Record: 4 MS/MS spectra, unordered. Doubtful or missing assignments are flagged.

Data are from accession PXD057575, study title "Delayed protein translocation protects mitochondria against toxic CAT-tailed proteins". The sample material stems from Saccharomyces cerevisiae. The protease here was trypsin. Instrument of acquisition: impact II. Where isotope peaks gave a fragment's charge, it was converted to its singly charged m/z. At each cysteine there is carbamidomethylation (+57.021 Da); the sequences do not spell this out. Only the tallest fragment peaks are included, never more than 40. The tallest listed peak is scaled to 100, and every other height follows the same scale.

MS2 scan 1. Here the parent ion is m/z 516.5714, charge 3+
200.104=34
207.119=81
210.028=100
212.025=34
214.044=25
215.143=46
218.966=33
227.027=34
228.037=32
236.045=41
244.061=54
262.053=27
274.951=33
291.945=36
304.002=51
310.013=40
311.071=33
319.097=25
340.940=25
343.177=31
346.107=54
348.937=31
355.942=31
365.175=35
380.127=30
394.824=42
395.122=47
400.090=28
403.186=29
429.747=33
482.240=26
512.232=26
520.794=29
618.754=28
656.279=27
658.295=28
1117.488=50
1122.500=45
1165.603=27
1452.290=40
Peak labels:
658.30  b6
Interpretation: SFANHTEDEQIEK
Est. probability: 45%
Measured neutral mass: 1546.692 Da

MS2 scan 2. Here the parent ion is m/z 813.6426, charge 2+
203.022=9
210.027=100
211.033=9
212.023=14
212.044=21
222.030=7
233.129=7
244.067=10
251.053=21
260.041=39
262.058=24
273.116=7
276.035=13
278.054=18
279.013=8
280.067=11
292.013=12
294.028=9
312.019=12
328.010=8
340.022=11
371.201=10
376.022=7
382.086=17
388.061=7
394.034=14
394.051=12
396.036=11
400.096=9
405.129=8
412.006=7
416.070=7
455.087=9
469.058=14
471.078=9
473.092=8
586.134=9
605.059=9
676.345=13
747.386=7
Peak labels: no assignments
Interpretation: no reliable match
Measured neutral mass: 1625.271 Da

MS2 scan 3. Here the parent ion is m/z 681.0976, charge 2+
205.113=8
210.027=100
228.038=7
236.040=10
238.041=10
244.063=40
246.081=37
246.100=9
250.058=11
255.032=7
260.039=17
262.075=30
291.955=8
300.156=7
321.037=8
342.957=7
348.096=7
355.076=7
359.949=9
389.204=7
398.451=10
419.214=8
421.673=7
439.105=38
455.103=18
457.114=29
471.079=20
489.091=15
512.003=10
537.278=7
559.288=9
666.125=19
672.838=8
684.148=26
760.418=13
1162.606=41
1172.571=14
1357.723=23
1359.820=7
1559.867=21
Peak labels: no assignments
Interpretation: no reliable match
Measured neutral mass: 1360.181 Da

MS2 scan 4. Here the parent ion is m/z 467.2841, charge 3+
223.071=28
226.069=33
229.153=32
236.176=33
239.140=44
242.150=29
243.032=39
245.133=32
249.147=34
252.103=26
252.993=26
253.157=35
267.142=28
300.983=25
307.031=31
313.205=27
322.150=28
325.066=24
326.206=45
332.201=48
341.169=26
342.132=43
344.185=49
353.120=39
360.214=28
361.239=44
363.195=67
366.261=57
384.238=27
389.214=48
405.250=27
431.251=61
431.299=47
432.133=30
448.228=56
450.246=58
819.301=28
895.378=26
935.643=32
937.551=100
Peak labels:
361.24  y3 +ITK
384.24  b3 +LRN
313.21  b5^2+ +KL
Interpretation: LRNKLREEITK
Est. probability: 30%
Measured neutral mass: 1398.830 Da